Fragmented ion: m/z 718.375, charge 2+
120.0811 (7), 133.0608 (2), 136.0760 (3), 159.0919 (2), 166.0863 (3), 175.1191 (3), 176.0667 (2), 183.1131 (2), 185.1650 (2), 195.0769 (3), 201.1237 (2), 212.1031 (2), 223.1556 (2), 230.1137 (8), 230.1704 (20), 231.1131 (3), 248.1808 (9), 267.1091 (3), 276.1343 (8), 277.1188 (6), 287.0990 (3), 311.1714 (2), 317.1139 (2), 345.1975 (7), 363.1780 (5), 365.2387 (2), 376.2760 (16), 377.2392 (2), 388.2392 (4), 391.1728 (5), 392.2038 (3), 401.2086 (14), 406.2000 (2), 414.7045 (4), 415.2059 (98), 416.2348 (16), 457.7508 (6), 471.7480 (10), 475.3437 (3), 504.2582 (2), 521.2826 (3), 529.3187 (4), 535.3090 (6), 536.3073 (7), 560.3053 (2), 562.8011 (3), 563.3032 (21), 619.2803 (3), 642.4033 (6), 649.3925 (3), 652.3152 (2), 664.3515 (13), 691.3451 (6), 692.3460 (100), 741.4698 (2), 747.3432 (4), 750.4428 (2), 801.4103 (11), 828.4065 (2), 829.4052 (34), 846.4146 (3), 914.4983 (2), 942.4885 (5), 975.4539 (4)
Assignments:
y_1 +F 166.0863
b_1 +[+229.1629]-D 345.1975
b_2 +A 416.2348
b_3 +F 563.3032
b_4 +E 692.3460
b_5 +H 829.4052
b_5++ 415.2059
b_6 +I 942.4885
b_6++ 471.7480
b_7++ +V 521.2826
y_2-H2O 276.1343
y_2-NH3 277.1188
b_5-H2O++ 406.2000
b_8-H2O++ 562.8011
a_2 388.2392
a_3 535.3090
a_4 664.3515
a_5 801.4103
a_6 914.4983
int VT-H2O 183.1131
int VT 201.1237
int TQ-H2O 212.1031
int TQ 230.1137
int EH 267.1091
imm F 120.0811
intact tag 230.1704
Proposed peptide: [+229.1629]-DAFEHIVTQF
Confidence in the match: 99%
Mods: a TMT 6/10/11-plex tag on the N-terminus; Calculated monoisotopic mass: 1434.7346 Da; Backbone bonds with an ion: 8 of 9; From protein: Nicotinamide phosphoribosyltransferase (NAMPT, P43490); Species: Homo sapiens; Precursor neutral mass: 1434.735 Da

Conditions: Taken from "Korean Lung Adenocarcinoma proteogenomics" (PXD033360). Sample: Homo sapiens. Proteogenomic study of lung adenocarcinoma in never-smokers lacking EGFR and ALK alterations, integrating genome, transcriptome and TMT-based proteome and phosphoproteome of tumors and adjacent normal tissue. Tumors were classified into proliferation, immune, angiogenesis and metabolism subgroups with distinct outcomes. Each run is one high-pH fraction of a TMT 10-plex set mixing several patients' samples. Sample details: material: lung tissue; clinical group: never-smoker lung adenocarcinoma without EGFR or ALK alteration; extract: tryptic peptides, high-pH reversed-phase fraction, global proteome; fraction: 12. Proteins were digested with trypsin. The mass spectrometer used was Q Exactive, with HCD as the fragmentation method.